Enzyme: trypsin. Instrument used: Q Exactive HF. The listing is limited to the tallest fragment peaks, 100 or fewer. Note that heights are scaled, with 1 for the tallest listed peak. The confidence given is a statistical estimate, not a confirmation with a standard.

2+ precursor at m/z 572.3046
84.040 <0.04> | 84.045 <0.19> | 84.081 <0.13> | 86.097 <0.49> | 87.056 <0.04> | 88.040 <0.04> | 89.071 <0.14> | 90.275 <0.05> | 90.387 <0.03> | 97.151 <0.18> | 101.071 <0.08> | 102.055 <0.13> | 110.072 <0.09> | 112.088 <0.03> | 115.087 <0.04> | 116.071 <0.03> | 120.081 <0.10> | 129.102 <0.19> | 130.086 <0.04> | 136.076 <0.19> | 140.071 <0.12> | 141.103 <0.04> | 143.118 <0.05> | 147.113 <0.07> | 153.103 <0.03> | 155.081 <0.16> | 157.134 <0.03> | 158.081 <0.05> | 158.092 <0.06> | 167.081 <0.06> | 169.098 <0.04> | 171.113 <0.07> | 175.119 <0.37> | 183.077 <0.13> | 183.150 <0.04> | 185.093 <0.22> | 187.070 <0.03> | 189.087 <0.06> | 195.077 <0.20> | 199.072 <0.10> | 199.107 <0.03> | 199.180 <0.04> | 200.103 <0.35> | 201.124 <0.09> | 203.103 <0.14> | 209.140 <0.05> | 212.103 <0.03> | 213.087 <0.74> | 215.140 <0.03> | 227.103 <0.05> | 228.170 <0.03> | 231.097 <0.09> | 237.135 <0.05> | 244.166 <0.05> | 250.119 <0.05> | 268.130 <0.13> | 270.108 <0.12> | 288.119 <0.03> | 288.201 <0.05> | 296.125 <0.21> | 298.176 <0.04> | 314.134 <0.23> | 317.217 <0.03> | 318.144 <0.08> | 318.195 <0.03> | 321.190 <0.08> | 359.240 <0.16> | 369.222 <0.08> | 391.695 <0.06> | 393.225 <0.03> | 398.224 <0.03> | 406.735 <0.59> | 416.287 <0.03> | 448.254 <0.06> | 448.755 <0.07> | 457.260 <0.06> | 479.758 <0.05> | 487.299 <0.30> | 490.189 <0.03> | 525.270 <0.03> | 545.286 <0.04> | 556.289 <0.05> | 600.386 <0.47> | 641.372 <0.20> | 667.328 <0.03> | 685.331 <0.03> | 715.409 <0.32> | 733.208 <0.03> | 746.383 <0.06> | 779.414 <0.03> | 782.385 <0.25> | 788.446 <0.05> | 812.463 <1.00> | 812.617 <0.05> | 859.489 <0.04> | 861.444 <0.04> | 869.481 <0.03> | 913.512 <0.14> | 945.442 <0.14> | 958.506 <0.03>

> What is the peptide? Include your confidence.
* ETTPDIQALR: 99%

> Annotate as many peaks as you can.
84.045 immonium E-18; 86.097 immonium L/I; 88.040 immonium D; 101.071 immonium Q; 102.055 a_1; 112.088 immonium R-17; 158.092 y_1-17; 171.113 internal TP-28; 175.119 y_1; 199.107 internal TP; 200.103 internal QA; 203.103 a_2; 213.087 b_2-18; 231.097 b_2; 288.201 y_2; 314.134 b_3-18; 359.240 y_3; 398.224 y_7-17^2; 406.735 y_7^2; 448.254 y_8-18^2; 448.755 y_8-18^2 isotope; 457.260 y_8^2; 487.299 y_4; 525.270 internal PDIQA; 600.386 y_5; 715.409 y_6; 812.463 y_7; 913.512 y_8